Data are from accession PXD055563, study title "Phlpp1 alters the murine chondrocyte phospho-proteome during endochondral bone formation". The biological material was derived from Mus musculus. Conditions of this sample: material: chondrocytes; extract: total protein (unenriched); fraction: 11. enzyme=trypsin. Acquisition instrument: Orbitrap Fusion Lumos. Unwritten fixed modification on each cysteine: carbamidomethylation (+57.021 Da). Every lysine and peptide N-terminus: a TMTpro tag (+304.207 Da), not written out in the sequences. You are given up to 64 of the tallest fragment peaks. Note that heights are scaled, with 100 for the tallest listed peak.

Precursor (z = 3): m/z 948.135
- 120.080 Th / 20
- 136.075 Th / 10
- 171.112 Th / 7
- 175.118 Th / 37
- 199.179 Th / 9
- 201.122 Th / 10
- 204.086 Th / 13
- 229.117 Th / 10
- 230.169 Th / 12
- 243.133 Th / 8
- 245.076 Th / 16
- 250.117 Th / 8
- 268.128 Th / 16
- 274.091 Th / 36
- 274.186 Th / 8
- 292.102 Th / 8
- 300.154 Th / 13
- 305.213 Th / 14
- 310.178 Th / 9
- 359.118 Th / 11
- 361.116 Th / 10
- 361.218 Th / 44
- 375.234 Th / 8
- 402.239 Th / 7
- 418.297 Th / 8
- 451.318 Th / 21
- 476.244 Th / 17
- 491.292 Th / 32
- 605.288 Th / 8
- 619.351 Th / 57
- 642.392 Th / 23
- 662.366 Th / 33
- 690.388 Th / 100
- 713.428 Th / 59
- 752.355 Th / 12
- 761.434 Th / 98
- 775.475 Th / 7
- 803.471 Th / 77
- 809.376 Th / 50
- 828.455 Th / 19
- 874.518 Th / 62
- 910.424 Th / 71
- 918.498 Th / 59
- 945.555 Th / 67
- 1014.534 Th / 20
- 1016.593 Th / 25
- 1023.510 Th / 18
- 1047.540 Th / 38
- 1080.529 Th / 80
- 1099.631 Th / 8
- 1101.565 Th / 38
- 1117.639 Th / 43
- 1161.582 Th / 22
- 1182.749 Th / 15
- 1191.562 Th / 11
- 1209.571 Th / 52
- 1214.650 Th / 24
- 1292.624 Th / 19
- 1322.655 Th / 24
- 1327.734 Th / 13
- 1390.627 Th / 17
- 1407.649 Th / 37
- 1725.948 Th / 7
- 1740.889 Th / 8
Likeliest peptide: WQALDENMDLLEGITGFEDSVR
How sure: 99%
PTMs: only the fixed ones
Elemental formula: C118[13C]7H193N29[15N]2O42S
Explained intensity: 58%
Bond coverage: 21 of 21
Protein's organism: Mus musculus
Residues the ladder does not order: none
Annotated peaks:
120.080 Imm-F
171.112 int(GI)
175.118 y1
201.122 int(LD-CO)
229.117 int(LD)
243.133 int(LE)
245.076 int(DE)
274.186 y2
300.154 int(ALD)
305.213 intact tag
359.118 int(DEN)
361.116 int(NMD)
361.218 y3
476.244 y4
491.292 b1
605.288 y5
619.351 b2
690.388 b3
752.355 y6
775.475 a4
803.471 b4
809.376 y7
910.424 y8
918.498 b5
1023.510 y9
1047.540 b6
1080.529 y10
1161.582 b7
1191.562 y11-H2O
1209.571 y11
1292.624 b8
1322.655 y12
1390.627 b9-NH3
1407.649 b9